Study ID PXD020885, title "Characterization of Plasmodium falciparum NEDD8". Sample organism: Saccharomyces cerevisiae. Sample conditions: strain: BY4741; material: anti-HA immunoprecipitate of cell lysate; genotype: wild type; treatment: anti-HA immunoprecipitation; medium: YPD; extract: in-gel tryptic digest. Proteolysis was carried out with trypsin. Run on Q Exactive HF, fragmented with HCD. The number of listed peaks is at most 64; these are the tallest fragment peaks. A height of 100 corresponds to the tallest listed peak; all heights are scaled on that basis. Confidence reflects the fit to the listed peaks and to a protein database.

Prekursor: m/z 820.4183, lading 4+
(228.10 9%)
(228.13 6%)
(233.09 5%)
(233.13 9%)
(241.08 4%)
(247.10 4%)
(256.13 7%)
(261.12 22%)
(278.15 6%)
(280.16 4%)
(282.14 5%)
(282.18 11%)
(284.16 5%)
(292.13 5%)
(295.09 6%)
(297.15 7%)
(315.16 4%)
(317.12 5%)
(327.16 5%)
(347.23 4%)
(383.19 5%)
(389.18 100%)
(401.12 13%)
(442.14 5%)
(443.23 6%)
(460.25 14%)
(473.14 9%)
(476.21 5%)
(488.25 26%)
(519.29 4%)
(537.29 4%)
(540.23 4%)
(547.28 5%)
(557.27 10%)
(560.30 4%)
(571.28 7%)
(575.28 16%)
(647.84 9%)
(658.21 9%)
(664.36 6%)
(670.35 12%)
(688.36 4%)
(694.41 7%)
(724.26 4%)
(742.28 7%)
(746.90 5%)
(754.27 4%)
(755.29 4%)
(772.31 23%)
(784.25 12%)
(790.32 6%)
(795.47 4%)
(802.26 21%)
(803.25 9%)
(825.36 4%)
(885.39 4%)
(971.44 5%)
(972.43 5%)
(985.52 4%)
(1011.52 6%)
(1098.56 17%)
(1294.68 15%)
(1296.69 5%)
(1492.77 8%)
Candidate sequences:
1) ATTPIAPGVESASQSISSTPTPVSTDTPLHTVK with an M+1 precursor, 30%
2) ATTPIAPGVESASQ(+0.98)SISSTPTPVSTDTPLHTVK, 30%
3) something unlisted, 40%
What each peak is for the first candidate: 1098.56 (y10) | 1294.68 (y12) | 647.84 (y12++) | 1492.77 (b16-H2O) | 694.41 (y6) | 256.13 (b3-H2O) | 1011.52 (y9) | 746.90 (y14++) | 795.47 (y7) | 347.23 (y3) | 537.29 (b6-H2O)